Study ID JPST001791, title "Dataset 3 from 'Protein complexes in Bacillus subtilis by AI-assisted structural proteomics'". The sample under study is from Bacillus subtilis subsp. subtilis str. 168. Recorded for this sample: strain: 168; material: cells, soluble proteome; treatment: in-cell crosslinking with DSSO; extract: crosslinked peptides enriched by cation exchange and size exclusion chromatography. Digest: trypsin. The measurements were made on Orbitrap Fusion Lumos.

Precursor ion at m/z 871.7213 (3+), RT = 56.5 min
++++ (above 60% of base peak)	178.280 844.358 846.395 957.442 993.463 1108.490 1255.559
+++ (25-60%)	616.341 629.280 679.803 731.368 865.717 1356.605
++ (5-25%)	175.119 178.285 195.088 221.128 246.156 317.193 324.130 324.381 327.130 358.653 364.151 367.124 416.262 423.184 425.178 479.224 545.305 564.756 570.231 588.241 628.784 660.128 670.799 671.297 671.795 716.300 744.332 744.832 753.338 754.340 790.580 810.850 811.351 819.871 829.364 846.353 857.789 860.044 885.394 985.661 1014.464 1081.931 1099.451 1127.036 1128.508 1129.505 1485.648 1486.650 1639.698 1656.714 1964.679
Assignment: GHETYQQIGNETFDFDDAEVAAR
Probability correct: 99%
Chemical formula: C112H161N31O42
Precursor error: +0.2 ppm
Explained intensity: 81%
Bond coverage: 21 of 22
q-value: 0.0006
Protein match: UDP-N-acetylmuramoyl-L-alanyl-D-glutamate--2,6-diaminopimelate ligase (murE, Q03523)
Protein's organism: Bacillus subtilis
Ions assigned:
mz,ion
1108.490,y10
846.395,y8
993.463,y9
1255.559,y11
957.442,b8
844.358,b7
731.368,y7
616.341,y6
629.280,b11++
1356.605,y12
679.803,b12++
865.717,prec-H2O+++
716.300,b6
317.193,y3
1656.714,y15
588.241,b5
1099.451,b19++
811.351,b14++ iso1
416.262,y4
1014.464,b9
545.305,y5
195.088,b2
810.850,b14++
1129.505,b10 iso1
671.795,b12-H2O++ iso2
1486.650,y13 iso1
829.364,y8-NH3
479.224,b8++
671.297,b12-H2O++ iso1
885.394,y16++
324.130,b3
564.756,b10++
358.653,b6++
246.156,y2
1128.508,b10
1485.648,y13
570.231,b5-H2O
744.332,b13-H2O++
1639.698,y15-NH3
175.119,y1
753.338,b13++
670.799,b12-H2O++
425.178,b4
364.151,internal TFD